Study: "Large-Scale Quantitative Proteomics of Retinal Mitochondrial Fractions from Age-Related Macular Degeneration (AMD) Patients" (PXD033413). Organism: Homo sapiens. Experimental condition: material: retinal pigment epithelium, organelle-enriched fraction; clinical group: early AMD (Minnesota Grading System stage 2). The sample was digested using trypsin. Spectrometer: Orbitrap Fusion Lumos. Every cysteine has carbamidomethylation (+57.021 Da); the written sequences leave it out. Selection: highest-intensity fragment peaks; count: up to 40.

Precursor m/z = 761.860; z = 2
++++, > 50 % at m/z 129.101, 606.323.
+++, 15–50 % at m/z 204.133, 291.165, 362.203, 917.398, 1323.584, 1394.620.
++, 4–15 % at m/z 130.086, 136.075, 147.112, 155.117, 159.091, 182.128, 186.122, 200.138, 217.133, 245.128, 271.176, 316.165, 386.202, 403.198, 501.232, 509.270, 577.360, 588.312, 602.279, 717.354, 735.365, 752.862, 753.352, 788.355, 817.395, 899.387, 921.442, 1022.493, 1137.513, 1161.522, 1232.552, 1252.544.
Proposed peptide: KAADDTWEPFASGK
Confidence: high, 99%
Alternative assignments: none found
Chemical formula: C68H99N17O23 | Theoretical neutral mass: 1521.7100 Da | Explained intensity: 96% | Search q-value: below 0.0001 | Protein match: Transthyretin (TTR, P02766) | Residues: 55-68
Fragment assignments:
129.101	y1-H2O
130.086	y1-NH3
147.112	y1
159.091	Imm-W
182.128	b2-H2O
186.122	y2-H2O
200.138	b2
204.133	y2
217.133	int(PF-CO)
245.128	int(PF)
271.176	b3
291.165	y3
316.165	int(PFA)
362.203	y4
386.202	b4
403.198	int(PFAS)
501.232	b5
509.270	y5
588.312	y6-H2O
602.279	b6
606.323	y6
717.354	y7-H2O
735.365	y7
752.862	p-H2O^2+
753.352	p-NH3^2+
788.355	b7
899.387	b8-H2O
917.398	b8
921.442	y8
1022.493	y9
1137.513	y10
1161.522	b10
1232.552	b11
1252.544	y11
1323.584	y12
1394.620	y13